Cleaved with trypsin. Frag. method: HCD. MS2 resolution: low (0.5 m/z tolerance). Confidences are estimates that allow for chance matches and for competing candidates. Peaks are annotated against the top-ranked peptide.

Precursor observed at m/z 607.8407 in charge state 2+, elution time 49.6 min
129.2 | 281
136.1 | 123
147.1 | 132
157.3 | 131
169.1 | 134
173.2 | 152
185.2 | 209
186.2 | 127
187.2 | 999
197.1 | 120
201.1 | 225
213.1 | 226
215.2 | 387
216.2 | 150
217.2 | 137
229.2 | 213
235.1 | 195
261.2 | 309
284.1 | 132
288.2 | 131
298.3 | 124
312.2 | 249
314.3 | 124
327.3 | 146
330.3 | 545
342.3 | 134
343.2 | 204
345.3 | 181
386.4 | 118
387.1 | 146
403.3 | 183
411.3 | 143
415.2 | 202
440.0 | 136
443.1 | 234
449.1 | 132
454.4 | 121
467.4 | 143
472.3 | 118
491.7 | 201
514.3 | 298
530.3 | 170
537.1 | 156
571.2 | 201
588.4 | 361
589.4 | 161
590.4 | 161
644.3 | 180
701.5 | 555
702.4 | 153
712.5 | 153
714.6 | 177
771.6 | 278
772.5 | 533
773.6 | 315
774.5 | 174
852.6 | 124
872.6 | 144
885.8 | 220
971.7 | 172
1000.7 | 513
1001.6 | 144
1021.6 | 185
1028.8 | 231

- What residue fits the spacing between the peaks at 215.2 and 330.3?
  Observed 115.1, residue mass 115.0, matched to aspartate (D).

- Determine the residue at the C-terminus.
  The residue is lysine (K).

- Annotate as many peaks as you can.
  147.1 (y1) | 261.2 (y2) | 588.4 (y5) | 701.5 (y6) | 772.5 (y7) | 1000.7 (y9) | 215.2 (b2) | 330.3 (b3) | 129.2 (y1-H2O) | 342.3 (y3-H2O) | 312.2 (b3-H2O) | 187.2 (a2) | 589.4 (y5 isotope) | 702.4 (y6 isotope) | 773.6 (y7 isotope) | 1001.6 (y9 isotope)

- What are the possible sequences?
  1) LTDLALNNVNK (confidence 99%)